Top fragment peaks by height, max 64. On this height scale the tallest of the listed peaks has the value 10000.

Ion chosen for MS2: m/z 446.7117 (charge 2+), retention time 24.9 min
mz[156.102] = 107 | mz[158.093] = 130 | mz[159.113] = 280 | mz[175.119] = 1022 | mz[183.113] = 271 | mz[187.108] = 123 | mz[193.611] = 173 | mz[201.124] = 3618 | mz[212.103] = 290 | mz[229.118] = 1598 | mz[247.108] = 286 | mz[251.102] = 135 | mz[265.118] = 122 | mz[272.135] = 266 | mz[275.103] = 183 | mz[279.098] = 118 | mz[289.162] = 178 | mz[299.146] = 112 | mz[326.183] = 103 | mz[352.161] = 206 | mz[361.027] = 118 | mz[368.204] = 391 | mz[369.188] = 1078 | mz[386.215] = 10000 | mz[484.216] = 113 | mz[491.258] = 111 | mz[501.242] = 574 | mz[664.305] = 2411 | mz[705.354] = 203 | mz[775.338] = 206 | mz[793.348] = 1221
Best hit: VEYDPNR (prob. 0.99)
PTMs: none; Calculated monoisotopic mass: 891.4086 Da; Precursor error: +0.2 ppm; Matched intensity: 91%; Bond coverage: 6 of 6; Species: Pseudomonas aeruginosa
Annotated peaks: 386.215 y3 | 201.124 a2 | 664.305 y5 | 229.118 b2 | 793.348 y6 | 369.188 y3-NH3 | 175.119 y1 | 501.242 y4 | 368.204 y3-H2O | 212.103 internal PN | 272.135 y2-NH3 | 775.338 y6-H2O | 289.162 y2 | 251.102 internal YD-CO | 158.093 y1-NH3 | 279.098 internal YD | 484.216 y4-NH3

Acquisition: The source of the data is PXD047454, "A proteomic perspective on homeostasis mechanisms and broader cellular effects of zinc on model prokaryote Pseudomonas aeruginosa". Organism: Pseudomonas aeruginosa PAO1. Conditions of this sample: material: cells; medium: M9 minimal medium; time: 16 h (mid-log phase). Proteolysis: trypsin. The mass spectrometer was Q Exactive.